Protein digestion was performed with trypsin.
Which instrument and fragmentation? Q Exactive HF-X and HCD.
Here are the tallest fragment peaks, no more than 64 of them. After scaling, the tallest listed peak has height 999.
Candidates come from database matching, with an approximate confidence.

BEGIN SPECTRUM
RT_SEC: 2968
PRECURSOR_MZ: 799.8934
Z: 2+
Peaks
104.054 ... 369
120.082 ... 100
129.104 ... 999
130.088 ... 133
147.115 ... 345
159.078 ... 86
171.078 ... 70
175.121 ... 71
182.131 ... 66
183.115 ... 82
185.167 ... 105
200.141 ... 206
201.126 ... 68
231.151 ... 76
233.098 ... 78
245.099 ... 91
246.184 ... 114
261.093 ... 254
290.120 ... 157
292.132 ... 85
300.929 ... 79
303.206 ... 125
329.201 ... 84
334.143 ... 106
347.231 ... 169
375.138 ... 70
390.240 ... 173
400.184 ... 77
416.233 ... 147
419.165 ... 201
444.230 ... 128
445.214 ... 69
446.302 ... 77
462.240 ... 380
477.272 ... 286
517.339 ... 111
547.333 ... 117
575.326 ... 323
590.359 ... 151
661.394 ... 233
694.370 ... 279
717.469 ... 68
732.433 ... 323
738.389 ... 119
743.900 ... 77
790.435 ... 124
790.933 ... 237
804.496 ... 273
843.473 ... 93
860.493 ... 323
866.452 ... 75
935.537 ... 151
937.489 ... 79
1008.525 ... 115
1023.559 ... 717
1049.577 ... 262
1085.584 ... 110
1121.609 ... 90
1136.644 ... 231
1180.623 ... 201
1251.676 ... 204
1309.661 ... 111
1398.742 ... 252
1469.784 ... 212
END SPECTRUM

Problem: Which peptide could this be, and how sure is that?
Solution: SAMEMNMSTVAVTVK (confidence 99%)

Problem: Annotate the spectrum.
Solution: y1-H2O+ 129.104 | M immonium 104.054 | y1+ 147.115 | y8+ 804.496 | y10+ 1049.577 | y11+ 1180.623 | b4+ 419.165 | y3+ 347.231 | b3+ 290.120 | y9+ 935.537 | y1-NH3+ 130.088 | y2+ 246.184 | y5+ 517.339 | y12+ 1309.661 | b2+ 159.078 | y4+ 446.302 | EMN internal 375.138

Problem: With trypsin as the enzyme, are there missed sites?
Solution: Count: 0.

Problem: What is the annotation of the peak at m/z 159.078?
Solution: Assignment for m/z 159.078: b2+, i.e. the first 2 residues (SA), charge 1+.